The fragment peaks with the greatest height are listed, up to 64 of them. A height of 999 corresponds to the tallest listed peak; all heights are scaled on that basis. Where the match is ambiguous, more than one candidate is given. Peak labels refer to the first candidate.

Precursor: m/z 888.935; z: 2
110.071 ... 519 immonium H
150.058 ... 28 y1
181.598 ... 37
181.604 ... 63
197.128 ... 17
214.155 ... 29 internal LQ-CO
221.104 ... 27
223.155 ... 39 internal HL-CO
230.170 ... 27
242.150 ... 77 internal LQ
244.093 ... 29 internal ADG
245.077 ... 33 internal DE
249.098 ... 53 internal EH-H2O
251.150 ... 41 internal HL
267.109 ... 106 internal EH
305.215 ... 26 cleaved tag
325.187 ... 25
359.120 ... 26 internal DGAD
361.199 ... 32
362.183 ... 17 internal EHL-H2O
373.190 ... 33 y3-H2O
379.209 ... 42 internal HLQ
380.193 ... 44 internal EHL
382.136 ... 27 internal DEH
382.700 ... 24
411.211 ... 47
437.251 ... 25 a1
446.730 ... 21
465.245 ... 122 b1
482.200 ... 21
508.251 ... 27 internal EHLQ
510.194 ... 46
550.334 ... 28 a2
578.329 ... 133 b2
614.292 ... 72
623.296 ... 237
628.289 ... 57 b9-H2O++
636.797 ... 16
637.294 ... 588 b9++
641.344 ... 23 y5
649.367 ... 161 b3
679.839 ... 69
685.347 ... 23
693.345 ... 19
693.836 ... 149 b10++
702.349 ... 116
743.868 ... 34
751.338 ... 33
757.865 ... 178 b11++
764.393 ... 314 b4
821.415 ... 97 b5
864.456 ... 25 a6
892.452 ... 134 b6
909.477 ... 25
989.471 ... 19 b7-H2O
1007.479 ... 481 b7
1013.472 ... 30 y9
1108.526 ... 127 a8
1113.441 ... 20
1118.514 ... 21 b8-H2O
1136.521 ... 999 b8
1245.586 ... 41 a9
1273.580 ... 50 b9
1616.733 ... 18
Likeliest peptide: [TMTpro]-C[Carbamidomethyl]LADGADEHLQLM [99%]
Modified residues: a TMTpro tag on the N-terminus and carbamidomethylation on C1
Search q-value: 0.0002
Organism: Mus musculus
Cleavage: one end was not made by the enzyme
Order not fixed by the main ion series: none

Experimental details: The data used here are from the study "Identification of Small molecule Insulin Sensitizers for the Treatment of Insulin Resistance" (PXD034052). Organism: Mus musculus. Conditions of this sample: multiplex: pooled TMTpro-16plex channels of mixed experimental conditions. Proteolytic enzyme: trypsin. Instrument: Orbitrap Eclipse, HCD.